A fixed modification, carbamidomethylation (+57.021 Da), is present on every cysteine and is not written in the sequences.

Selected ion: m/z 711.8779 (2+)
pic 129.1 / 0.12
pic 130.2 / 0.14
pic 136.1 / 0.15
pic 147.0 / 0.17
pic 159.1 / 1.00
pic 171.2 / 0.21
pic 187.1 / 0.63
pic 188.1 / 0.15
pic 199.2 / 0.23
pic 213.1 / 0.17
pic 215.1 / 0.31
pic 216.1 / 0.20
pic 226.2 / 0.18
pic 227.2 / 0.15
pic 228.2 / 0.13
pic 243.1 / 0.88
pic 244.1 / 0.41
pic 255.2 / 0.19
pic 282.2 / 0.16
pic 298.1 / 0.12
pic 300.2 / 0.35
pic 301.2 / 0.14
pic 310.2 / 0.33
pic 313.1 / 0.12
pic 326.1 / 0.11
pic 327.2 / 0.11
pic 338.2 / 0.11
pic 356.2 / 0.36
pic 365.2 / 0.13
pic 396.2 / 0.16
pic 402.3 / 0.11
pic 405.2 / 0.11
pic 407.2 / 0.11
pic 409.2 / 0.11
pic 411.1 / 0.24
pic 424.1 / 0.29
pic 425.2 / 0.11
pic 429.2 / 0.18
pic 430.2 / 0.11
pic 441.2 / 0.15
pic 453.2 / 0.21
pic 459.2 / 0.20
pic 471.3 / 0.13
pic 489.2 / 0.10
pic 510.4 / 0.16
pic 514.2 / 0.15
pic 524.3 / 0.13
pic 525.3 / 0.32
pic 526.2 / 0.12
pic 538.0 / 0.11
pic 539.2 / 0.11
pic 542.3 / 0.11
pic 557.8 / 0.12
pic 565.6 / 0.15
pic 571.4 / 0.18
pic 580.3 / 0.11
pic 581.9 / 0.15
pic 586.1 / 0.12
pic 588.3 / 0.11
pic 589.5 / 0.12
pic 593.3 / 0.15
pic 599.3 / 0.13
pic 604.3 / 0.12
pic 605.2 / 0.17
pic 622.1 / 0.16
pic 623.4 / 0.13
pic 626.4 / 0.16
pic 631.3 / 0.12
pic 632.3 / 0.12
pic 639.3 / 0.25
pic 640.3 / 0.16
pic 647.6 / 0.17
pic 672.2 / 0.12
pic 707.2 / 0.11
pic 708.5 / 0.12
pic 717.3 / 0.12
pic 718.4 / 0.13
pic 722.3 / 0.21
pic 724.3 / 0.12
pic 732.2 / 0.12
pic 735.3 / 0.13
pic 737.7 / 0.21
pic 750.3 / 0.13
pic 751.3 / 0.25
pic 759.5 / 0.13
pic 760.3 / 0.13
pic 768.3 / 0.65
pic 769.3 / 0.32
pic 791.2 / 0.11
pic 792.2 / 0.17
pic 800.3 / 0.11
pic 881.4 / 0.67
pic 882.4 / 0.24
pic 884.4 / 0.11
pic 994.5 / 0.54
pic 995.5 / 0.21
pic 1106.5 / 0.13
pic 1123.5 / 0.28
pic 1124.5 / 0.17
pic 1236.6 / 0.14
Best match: SVLELIENTNYK
Match confidence: 99%
Monoisotopic mass: 1421.7402 Da; Matched intensity: 43%; Neutral mass: 1421.741 Da; Residues the ladder does not order: S1-V2
Interpreted peaks: 129.1 is y1-H2O; 136.1 is Imm-Y; 147.0 is y1; 159.1 is a2; 187.1 is b2; 282.2 is b3-H2O; 300.2 is b3; 310.2 is y2; 411.1 is b4-H2O; 424.1 is y3; 425.2 is y3 isotope; 429.2 is b4; 441.2 is y7²⁺; 524.3 is b5-H2O; 525.3 is y4; 526.2 is y4 isotope; 542.3 is b5; 639.3 is y5; 750.3 is y6-H2O; 751.3 is y6-NH3; 768.3 is y6; 769.3 is y6 isotope; 881.4 is y7; 882.4 is y7 isotope; 994.5 is y8; 995.5 is y8 isotope; 1106.5 is y9-NH3; 1123.5 is y9; 1124.5 is y9 isotope; 1236.6 is y10

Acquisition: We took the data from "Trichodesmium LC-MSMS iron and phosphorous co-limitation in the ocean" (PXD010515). Sample from Trichodesmium erythraeum IMS101. Digestion of the proteins employed trypsin. Data acquired on Orbitrap Fusion. MS2 resolution: low (0.5 m/z tolerance).